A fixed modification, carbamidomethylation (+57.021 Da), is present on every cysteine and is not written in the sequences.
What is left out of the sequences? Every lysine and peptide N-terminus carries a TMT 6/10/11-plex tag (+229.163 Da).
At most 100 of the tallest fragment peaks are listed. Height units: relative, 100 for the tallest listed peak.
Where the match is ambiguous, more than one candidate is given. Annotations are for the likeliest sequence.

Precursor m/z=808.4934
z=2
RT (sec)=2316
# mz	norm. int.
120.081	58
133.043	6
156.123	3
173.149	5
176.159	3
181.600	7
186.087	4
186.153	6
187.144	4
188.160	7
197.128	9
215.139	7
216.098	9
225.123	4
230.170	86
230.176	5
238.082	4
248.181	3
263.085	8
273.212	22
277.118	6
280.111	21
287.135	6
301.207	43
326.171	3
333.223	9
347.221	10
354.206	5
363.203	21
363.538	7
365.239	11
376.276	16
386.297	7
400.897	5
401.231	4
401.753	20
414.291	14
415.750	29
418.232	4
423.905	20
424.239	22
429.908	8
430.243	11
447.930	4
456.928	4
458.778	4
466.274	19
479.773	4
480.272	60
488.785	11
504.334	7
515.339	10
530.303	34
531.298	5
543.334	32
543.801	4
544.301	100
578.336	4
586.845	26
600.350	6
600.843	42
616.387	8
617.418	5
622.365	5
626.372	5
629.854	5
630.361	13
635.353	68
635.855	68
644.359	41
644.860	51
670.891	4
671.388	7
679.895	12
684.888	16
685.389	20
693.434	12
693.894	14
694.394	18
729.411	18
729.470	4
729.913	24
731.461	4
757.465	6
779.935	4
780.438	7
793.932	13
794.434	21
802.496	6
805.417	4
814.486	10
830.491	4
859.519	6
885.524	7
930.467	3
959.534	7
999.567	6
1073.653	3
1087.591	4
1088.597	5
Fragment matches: 376.276 -> y1 +K, 504.334 -> y2 +Q, 617.418 -> y3 +L, 731.461 -> y4 +N, 802.496 -> y5 +A, 401.753 -> y5(2+), 859.519 -> y6 +G, 1073.653 -> y8 +TI, 301.207 -> b1 +A, 414.291 -> b2 +L, 543.334 -> b3 +E, 757.465 -> b5 +TI, 814.486 -> b6 +G, 885.524 -> b7 +A, 999.567 -> b8 +N, 626.372 -> b4-H2O, 273.212 -> a1, 386.297 -> a2, 515.339 -> a3, 729.470 -> a5, 230.170 -> tag ion
Ranked matches:
1) ALETIGANLQK | secure, 99%
Mods: only the fixed ones; Molecular formula: C66[13C]8H128N16[15N]2O21; Theoretical neutral mass: 1614.9711 Da; Mass error: +0.7 ppm; Explained intensity: 22%; Cleavages seen: 9 of 10; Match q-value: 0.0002; Protein match: Regulatory associated protein of MTOR, complex 1 (Rptor, D3ZDU2); Organism: Rattus norvegicus; Neutral mass: 1614.972 Da

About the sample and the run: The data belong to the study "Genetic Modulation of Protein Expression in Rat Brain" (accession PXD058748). Sample origin: Rattus norvegicus. Conditions of this sample: material: whole brain. The digest was prepared with trypsin. How were the spectra acquired? On Orbitrap Fusion, using HCD.